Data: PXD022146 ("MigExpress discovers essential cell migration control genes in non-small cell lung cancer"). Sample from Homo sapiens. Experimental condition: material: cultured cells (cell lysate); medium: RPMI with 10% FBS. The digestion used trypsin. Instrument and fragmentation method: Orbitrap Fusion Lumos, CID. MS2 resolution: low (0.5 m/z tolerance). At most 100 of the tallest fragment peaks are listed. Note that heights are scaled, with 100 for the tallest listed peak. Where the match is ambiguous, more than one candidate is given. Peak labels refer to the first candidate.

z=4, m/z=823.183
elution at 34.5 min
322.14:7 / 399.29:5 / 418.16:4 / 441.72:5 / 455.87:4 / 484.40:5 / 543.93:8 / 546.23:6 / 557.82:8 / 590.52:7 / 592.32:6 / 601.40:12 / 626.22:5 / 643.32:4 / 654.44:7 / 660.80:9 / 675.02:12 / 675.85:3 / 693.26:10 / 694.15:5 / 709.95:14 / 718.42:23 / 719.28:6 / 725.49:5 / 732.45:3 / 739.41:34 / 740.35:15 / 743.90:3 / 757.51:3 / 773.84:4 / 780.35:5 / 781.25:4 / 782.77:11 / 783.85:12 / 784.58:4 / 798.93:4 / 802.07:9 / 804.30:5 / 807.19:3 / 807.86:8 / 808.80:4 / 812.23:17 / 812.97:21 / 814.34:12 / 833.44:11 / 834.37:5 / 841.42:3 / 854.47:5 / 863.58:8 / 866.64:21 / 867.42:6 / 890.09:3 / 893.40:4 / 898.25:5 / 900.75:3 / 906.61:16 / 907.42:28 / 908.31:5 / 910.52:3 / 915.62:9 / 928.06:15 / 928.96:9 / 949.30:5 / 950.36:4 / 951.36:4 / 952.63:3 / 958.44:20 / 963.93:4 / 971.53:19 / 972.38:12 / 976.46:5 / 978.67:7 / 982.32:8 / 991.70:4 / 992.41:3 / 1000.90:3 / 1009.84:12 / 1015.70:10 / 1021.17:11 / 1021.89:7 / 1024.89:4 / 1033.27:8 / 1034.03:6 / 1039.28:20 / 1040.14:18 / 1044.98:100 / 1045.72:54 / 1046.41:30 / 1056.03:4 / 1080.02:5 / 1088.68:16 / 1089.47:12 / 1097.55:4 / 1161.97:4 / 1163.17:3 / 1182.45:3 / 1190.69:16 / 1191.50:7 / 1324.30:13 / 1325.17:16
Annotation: y4 (418.16), y5 (546.23), y6 (693.26), y10²⁺ (718.42), y12²⁺ (833.44), y13²⁺ (907.42), y14²⁺ (971.53), y15²⁺ (1044.98), y16²⁺ (1088.68), y18²⁺ (1190.69), y21²⁺ (1324.30), b3 (643.32), b6 (910.52), b8²⁺ (557.82), b9²⁺ (601.40), b10²⁺ (675.02), b11²⁺ (739.41), b12²⁺ (812.97), b13²⁺ (863.58), b14²⁺ (928.06), b16²⁺ (1056.03), b18³⁺ (866.64), b19³⁺ (915.62), b20³⁺ (958.44), b22³⁺ (1015.70), b8-NH3 (1097.55), y6 isotope (694.15)
Peptide call: [+229.1629]-QREPGLGFSFEFTEQQK[+229.1629]EFQATAR [99%]
Mods: a TMT 6/10/11-plex tag on the N-terminus and a TMT 6/10/11-plex tag on K17; Calculated mass: 3288.6933 Da; Backbone bonds with an ion: 14 of 23; Protein's organism: Homo sapiens; Observed mass: 3288.703 Da; Order taken from the database: Q1-E3, P4-L6, G7-F8, K17-E18, A21-T22, A23-R24